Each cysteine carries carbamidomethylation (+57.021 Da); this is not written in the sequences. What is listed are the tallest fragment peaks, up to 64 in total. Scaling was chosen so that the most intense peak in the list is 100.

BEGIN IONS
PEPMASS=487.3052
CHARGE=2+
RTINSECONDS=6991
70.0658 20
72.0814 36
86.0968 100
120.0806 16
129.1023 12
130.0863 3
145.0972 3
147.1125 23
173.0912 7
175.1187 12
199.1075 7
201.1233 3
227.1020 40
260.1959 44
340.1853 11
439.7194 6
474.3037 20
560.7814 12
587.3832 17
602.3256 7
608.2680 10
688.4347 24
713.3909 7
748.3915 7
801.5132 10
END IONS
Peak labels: y1 at 175.1187; y4 at 474.3037; y5 at 587.3832; y6 at 688.4347; y7 at 801.5132; b2 at 173.0912; a2 at 145.0972; internal VT at 201.1233; imm(V) at 72.0814; imm(L/I) at 86.0968
Peptide call: ATLTLVVTR
Chance of being right: 0.99
Chemical formula: C43H80N12O13; Theoretical neutral mass: 972.5968 Da; Intensity explained: 51%; Bonds covered: 5 of 8; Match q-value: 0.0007; Source protein: aconitate hydratase (acnA-II, Q88KF4); Residues whose order the peaks leave open: A1-T2, V6-T8

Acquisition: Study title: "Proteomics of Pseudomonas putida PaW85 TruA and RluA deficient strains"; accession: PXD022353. Biological source: Pseudomonas putida KT2440. The sample: strain: PaW85 (KT2440 isogenic); material: whole cells; genotype: truA deletion; medium: M9 glucose + casamino acids; time: mid-log phase. Cleavage enzyme: trypsin. Mass spectrometer used: LTQ Orbitrap XL.